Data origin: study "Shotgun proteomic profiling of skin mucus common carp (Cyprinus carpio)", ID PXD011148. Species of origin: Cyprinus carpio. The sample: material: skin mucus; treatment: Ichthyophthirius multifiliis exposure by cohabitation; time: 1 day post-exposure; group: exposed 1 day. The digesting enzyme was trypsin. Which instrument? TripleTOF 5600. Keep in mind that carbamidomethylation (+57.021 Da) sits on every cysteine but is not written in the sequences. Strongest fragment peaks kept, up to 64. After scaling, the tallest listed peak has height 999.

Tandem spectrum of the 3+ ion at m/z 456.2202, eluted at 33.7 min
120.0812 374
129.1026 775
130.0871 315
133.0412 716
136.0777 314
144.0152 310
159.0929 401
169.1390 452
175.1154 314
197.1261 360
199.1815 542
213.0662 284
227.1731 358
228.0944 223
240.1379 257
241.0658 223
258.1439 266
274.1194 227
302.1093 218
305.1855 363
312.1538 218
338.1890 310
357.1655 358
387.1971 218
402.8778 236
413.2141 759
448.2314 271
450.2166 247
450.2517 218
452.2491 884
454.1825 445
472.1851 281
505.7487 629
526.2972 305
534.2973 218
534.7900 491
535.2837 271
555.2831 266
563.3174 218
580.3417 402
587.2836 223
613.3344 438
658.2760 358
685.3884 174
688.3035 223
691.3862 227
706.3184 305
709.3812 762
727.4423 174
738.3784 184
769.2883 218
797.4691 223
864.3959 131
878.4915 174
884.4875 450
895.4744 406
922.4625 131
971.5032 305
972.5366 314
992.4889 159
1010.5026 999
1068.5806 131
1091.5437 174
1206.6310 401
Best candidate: CPVDWEKFGTK (confidence 0.99)
Calculated mass: 1365.6387 Da
Mass error: +0.0 ppm
Matched intensity: 54%
Cleavages seen: 8 of 10
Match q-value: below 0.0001
Protein's organism: Cyprinus carpio
Order taken from the database: G9-K11
Interpreted peaks:
120.0812: immonium F
129.1026: y1-H2O
130.0871: y1-NH3
133.0412: a1
159.0929: immonium W
197.1261: internal PV
258.1439: internal EK
305.1855: y3
312.1538: internal PVD
357.1655: b3
402.8778: y10^3+
448.2314: y7^2+
450.2166: precursor-H2O^3+
452.2491: y4
454.1825: b4-H2O
472.1851: b4
505.7487: y8^2+
555.2831: y9^2+
563.3174: y5-NH3
580.3417: y5
658.2760: b5
691.3862: y6-H2O
709.3812: y6
769.2883: b6-H2O
895.4744: y7
992.4889: y8-H2O
1010.5026: y8
1091.5437: y9-H2O
1206.6310: y10